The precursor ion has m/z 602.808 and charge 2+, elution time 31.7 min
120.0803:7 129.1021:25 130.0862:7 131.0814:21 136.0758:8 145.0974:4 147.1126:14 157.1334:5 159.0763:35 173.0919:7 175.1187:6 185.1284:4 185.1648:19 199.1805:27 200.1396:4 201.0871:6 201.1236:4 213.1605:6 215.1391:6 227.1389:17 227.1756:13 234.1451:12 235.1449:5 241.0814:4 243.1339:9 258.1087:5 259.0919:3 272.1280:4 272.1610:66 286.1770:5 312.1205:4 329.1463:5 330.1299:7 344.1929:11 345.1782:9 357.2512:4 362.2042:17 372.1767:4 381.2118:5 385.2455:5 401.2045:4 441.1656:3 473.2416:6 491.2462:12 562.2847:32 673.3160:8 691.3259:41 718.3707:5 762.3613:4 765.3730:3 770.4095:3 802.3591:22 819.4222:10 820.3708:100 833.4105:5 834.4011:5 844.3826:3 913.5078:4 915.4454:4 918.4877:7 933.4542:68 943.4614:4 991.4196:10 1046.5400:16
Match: no confident match
Observed mass: 1203.601 Da

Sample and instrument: The sample: organism: Pseudodiploria clivosa; material: coral nubbin (tissue with skeleton). enzyme=trypsin. Measured on Orbitrap Fusion Lumos.